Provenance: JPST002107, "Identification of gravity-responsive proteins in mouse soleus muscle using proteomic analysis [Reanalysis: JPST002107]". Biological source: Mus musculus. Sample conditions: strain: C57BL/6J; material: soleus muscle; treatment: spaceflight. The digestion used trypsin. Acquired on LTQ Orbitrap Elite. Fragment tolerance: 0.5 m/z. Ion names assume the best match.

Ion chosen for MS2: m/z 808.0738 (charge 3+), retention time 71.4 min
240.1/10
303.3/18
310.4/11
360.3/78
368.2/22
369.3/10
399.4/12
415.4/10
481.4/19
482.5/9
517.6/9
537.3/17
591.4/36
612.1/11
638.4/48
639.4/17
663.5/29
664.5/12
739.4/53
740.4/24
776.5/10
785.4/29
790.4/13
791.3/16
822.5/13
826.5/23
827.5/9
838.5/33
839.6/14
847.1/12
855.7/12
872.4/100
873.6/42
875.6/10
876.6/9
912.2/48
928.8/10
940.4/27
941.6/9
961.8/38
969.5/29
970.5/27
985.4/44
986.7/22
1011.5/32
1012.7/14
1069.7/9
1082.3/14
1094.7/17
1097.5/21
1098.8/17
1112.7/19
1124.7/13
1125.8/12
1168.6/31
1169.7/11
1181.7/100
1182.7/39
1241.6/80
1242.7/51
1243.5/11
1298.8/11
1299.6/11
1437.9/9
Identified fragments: 360.3 = y2 +K[Carbamidomethyl]R, 638.4 = y4 +YD, 785.4 = y5 +F, 872.4 = y6 +S, 985.4 = y7 +I, 1181.7 = y9 +PV, 591.4 = y9^2+, 961.8 = y15^2+, 399.4 = b3 +RLE, 663.5 = b5 +TY, 826.5 = b6 +Y, 940.4 = b7 +N, 1011.5 = b8 +A, 1241.6 = b10 +TE, 1124.7 = b18^2+ or y18-H2O^2+, 639.4 = y4 iso1, 664.5 = b5 iso1, 827.5 = b6 iso1, 873.6 = y6 iso1, 941.6 = b7 iso1, 1182.7 = y9 iso1, 1242.7 = b10 iso1
Assignment: RLETYYNATEPVISFYDK[Carbamidomethyl]R, toss-up / RLETYYNATEPVISFYD[Carbamidomethyl]KR, long shot
Same sequence; the site is what is uncertain.
Measured neutral mass: 2421.200 Da